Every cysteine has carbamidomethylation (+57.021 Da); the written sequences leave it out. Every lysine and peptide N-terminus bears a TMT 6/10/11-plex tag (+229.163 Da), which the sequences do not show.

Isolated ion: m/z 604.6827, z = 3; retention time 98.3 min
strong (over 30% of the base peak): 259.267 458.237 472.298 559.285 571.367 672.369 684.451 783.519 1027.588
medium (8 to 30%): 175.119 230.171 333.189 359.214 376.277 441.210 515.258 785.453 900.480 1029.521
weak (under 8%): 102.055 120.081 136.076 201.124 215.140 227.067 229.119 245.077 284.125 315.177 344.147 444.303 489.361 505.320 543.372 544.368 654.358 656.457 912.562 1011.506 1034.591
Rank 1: EIVLVEDILTPADR (99%)
Modifications: only the fixed ones; Mass error: +1.1 ppm; Explained intensity: 85%; Cleavages seen: 11 of 13; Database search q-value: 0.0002
Peak labels: [(102.055, "imm(E)"), (175.119, "y1"), (201.124, "int VE-CO"), (215.140, "int LT"), (227.067, "int ED-H2O"), (229.119, "int VE"), (230.171, "tag ion"), (245.077, "int ED"), (284.125, "int PAD"), (344.147, "int VED"), (359.214, "b1"), (441.210, "y4-NH3"), (444.303, "a2"), (458.237, "y4"), (472.298, "b2"), (543.372, "a3"), (559.285, "y5"), (571.367, "b3"), (654.358, "y6-H2O"), (656.457, "a4"), (672.369, "y6"), (684.451, "b4"), (783.519, "b5"), (785.453, "y7"), (900.480, "y8"), (912.562, "b6"), (1011.506, "y9-H2O"), (1027.588, "b7"), (1029.521, "y9")]

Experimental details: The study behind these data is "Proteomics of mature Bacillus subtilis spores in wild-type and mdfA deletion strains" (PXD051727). The material is from Bacillus subtilis PY79. The sample was digested using trypsin. The instrument used was Orbitrap Fusion.